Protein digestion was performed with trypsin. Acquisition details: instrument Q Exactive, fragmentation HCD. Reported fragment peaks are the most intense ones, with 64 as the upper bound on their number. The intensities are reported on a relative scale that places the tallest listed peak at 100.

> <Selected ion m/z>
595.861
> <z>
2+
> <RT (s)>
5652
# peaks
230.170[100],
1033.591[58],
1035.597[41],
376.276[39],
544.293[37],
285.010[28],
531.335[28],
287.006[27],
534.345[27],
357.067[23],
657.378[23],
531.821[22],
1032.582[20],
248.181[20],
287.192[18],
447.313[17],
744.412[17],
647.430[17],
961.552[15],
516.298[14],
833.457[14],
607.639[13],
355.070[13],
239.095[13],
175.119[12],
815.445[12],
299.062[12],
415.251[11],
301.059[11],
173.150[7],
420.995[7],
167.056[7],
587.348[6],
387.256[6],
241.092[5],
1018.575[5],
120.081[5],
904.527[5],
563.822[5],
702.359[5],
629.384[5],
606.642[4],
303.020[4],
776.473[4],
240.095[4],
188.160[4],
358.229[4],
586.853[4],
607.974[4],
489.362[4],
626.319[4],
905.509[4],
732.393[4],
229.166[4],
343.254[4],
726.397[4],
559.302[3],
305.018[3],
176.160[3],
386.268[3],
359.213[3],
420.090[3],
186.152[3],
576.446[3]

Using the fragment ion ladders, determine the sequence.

The precursor at m/z 595.861, charge 2+, has a neutral mass of 1189.707 Da.

y series (read from the C-terminus; start 19.018, water plus a proton):
y1 376.276: +357.258 = K(+229.16)
y2 447.313: +71.037 = A
y3 534.345: +87.032 = S
y4 647.430: +113.085 = L/I
y5 776.473: +129.043 = E
y6 904.527: +128.054 = Q
From the end of the y ladder to the whole peptide (MH+): 286.19 = G with the terminal +229.16

Series: b; read from: N-terminus; start: a proton (1.007):
b1 287.192: +286.185 = G with the terminal +229.16
b2 415.251: +128.059 = Q
b3 544.293: +129.042 = E
b4 657.378: +113.085 = L/I
b5 744.412: +87.034 = S
b6 815.445: +71.033 = A
Gap between the last b ion and the whole peptide (MH+, less water): 357.26 = K(+229.16)

Assigned peptide [+229.1629]-GQEISAK[+229.1629], theoretical mass 1189.707 Da. Telling L from I takes more than these masses.

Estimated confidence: 99%
Fragment ions:
mz,ion
230.170,whole tag
287.192,b1+
376.276,y1+
387.256,a2+
415.251,b2+
447.313,y2+
516.298,a3+
534.345,y3+
544.293,b3+
586.853,parent-H2O++
587.348,parent-NH3++
629.384,a4+
647.430,y4+
657.378,b4+
726.397,b5-H2O+
744.412,b5+
776.473,y5+
815.445,b6+
904.527,y6+